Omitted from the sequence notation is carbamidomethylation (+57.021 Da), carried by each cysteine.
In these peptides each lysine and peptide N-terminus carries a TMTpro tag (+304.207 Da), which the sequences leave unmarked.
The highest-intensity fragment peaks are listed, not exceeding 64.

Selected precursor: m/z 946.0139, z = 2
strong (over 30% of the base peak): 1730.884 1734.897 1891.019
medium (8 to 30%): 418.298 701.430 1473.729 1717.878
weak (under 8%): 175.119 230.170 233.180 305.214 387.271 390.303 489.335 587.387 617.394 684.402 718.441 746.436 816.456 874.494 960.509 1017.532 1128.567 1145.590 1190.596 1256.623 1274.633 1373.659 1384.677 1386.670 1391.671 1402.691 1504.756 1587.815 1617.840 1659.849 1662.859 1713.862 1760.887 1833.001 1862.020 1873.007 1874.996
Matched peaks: y1 175.119, y3 387.271, y5 587.387, y6 701.430, y7 816.456, y9 960.509, y10 1017.532, y11 1145.590, y12 1274.633, y13 1402.691, y14 1473.729, b1 418.298, b2 489.335, b3 617.394, b4 746.436, b5 874.494, b9 1190.596, b11 1391.671, b12 1504.756, b13 1617.840, y6-NH3 684.402, y11-NH3 1128.567, y12-H2O 1256.623, y13-H2O 1384.677, b11-H2O 1373.659, a1 390.303, a4 718.441, p 1891.019, tag ion 305.214
Proposed peptide: LAQEQGGSDNSLLVR
Probability: 99%
Elemental formula: C73[13C]7H136N22[15N]2O28 | Monoisotopic mass: 1890.0131 Da | Precursor error: +0.1 ppm | Matched intensity: 64% | Protein: Vacuolar protein sorting-associated protein 51 homolog (Vps51, A6HZC7) | Neutral mass: 1890.013 Da | Residues whose order the peaks leave open: G7-S8

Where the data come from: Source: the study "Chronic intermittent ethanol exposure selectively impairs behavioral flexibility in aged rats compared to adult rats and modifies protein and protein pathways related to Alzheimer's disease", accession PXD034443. The sample analysed here came from Rattus norvegicus. The sample: material: hippocampus; time: young adult (8 weeks old at start); tmt mix: ethanol gavage and water gavage rats; fraction: 20. The digest was prepared with trypsin. Instrument of acquisition: Q Exactive HF.